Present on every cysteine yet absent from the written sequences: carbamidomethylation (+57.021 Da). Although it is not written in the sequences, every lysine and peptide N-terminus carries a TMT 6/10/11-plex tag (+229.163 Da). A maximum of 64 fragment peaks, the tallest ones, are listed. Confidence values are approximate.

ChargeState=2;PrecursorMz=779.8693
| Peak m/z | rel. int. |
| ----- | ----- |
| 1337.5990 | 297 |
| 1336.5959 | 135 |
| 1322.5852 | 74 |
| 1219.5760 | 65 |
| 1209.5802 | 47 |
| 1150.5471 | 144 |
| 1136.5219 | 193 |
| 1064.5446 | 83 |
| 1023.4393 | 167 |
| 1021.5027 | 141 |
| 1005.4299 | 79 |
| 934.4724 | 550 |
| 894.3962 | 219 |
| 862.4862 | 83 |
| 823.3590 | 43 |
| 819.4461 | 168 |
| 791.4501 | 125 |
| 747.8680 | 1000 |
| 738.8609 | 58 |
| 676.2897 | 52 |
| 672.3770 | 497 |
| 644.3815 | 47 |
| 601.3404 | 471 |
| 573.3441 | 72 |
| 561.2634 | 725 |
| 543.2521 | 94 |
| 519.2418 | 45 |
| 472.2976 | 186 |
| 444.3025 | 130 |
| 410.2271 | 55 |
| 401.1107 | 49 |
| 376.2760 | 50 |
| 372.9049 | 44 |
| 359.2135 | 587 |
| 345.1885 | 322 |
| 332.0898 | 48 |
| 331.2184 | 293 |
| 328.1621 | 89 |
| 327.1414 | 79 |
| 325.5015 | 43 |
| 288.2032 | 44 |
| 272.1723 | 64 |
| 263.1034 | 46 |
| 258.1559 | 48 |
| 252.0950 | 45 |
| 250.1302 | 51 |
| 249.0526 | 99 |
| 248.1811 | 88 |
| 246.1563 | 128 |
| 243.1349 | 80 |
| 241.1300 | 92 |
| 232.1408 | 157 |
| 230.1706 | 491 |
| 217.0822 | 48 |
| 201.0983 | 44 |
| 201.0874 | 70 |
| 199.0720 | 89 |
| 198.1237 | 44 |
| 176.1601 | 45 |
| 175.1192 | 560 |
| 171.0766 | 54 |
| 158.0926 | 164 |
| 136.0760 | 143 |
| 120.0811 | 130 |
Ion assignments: 175.1192 y1 +R, 359.2135 b1 +E, 472.2976 b2 +I, 601.3404 b3 +E, 672.3770 b4 +A, 819.4461 b5 +F, 934.4724 b6 +D, 1021.5027 b7 +S, 1150.5471 b8 +E, 158.0926 y1-NH3, 258.1559 y2-CH4SO, 345.1885 y3-CH4SO, 561.2634 y5-CH4SO, 676.2897 y6-CH4SO, 823.3590 y7-CH4SO, 894.3962 y8-CH4SO, 1023.4393 y9-CH4SO, 1136.5219 y10-CH4SO, 1219.5760 b9-H2O, 331.2184 a1, 444.3025 a2, 573.3441 a3, 644.3815 a4, 791.4501 a5, 747.8680 p-CH4SO++, 120.0811 immonium F, 230.1706 intact tag
First choice: EIEAFDSESM[Oxidation]R
Confidence: 99%
Next best: none
PTMs: oxidation on M10
Error: +3.6 ppm
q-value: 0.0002
Organism: Mus musculus
Measured neutral mass: 1557.724 Da

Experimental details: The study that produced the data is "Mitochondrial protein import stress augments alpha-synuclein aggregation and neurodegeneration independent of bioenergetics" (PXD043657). Source organism: Mus musculus. Sample details: material: spinal cord, Triton X-100 insoluble fraction; extract: 0.5% Triton X-100 insoluble fraction. Proteins were digested with trypsin. Data acquired on Orbitrap Fusion Lumos.